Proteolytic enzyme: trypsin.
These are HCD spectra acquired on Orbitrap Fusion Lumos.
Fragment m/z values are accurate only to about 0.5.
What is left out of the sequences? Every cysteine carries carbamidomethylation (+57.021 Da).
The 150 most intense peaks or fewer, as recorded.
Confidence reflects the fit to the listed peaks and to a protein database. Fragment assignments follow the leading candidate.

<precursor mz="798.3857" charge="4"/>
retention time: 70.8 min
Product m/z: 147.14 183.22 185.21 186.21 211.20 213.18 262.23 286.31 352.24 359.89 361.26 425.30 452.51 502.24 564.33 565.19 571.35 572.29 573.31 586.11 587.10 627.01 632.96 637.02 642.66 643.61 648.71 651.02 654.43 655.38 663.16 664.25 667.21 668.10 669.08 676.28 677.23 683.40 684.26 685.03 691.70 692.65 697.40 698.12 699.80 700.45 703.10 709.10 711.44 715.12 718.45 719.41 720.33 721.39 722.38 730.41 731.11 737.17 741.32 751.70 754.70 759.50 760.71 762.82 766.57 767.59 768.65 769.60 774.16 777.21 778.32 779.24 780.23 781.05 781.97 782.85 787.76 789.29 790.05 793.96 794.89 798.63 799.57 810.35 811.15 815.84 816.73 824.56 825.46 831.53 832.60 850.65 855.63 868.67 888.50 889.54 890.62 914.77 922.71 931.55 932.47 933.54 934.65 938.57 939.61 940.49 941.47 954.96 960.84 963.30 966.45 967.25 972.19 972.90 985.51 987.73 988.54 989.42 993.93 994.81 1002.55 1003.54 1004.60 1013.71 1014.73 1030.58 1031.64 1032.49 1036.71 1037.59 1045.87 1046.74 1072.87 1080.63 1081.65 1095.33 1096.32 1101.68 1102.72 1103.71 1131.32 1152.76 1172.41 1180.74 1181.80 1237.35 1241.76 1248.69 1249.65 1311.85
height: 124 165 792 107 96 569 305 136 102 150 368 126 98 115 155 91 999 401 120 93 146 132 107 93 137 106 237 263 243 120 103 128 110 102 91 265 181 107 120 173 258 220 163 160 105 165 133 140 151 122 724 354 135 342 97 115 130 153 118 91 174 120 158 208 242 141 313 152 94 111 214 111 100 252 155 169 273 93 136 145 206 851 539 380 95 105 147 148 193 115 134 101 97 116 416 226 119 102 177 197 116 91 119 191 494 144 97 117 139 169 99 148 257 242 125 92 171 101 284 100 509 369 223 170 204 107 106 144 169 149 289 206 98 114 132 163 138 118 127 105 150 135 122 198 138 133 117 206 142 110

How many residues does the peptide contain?
28 residues.

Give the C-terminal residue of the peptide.
K = lysine.

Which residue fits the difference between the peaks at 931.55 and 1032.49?
The gap amounts to 100.94; the matching residue is threonine (T) at residue mass 101.05.

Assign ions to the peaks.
[(147.14, "y1"), (185.21, "a2"), (213.18, "b2"), (262.23, "y2"), (361.26, "y3"), (564.33, "b5"), (571.35, "y5"), (572.29, "y5 M+1"), (700.45, "y6-H2O"), (711.44, "b6"), (718.45, "y6"), (719.41, "y6 M+1"), (768.65, "b20^3+"), (831.53, "y7"), (850.65, "b15^2+"), (888.50, "y8"), (889.54, "y8 M+1"), (931.55, "b8"), (932.47, "b8 M+1"), (972.19, "y17^2+ or b17^2+"), (985.51, "y9-NH3"), (1002.55, "y9"), (1003.54, "y9 M+1"), (1032.49, "b9"), (1101.68, "y10"), (1180.74, "b21^2+"), (1237.35, "b22^2+"), (1248.69, "y11"), (1249.65, "y11 M+1")]

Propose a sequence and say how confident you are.
VLVDHFGYTTDGKHEQDM[Oxidation]VNGIM[Oxidation]PIVDK
Confidence: 98%

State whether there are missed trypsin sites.
The chain stayed uncut after K13, which makes 1.

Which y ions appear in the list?
y1, y2, y3, y5, y6, y7, y8, y9, y10 and y11.

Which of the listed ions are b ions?
b2, b5, b6, b8, b9, b15, b20, b21 and b22.